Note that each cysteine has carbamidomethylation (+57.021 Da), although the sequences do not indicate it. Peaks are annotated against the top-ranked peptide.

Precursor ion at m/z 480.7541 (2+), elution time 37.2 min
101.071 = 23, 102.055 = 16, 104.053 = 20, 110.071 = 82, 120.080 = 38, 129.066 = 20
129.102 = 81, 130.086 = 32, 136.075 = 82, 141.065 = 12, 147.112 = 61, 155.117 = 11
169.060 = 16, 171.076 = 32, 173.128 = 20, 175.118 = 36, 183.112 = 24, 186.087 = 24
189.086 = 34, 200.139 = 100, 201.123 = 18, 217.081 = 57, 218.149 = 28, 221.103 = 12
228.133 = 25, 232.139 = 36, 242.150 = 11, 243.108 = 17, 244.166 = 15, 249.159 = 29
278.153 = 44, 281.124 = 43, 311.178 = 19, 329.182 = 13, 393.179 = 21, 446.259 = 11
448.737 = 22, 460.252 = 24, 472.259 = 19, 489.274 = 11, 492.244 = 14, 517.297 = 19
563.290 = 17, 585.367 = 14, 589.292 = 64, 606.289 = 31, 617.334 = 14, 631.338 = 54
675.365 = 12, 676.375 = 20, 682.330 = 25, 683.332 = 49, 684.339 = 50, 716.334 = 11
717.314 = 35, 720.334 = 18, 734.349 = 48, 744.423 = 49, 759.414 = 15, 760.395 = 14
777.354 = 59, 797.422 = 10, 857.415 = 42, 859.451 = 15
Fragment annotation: 102.055 is imm E | 129.102 is y(1)-H2O | 130.086 is y(1)-NH3 | 147.112 is y(1) | 189.086 is a(2) | 200.139 is y(2)-H2O | 201.123 is y(2)-NH3 | 217.081 is b(2) | 218.149 is y(2) | 329.182 is y(3)-H2O | 446.259 is y(4) | 517.297 is y(5) | 631.338 is y(6) | 744.423 is y(7) | 859.451 is y(8)
ID: TDLNAVEAK - confident
Modifications: none; Chemical formula: C40H69N11O16; Theoretical neutral mass: 959.4924 Da; Mass error: +1.3 ppm; Share of listed intensity explained: 30%; Cleavages seen: 7 of 8; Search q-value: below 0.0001; Precursor neutral mass: 959.494 Da; Order not shown by the fragments: V6-E7

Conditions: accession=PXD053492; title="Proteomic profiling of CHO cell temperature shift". This sample is of Cricetulus griseus origin. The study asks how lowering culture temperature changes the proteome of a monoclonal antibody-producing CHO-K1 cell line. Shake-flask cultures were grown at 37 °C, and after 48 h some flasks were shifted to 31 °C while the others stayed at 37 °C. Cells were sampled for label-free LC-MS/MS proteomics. Sample conditions: strain: CHO-K1 (monoclonal antibody producing); material: cells; medium: SFM-II; treatment: temperature shift to 31 °C. Protein cleavage by trypsin. Instrument: Orbitrap Eclipse, HCD.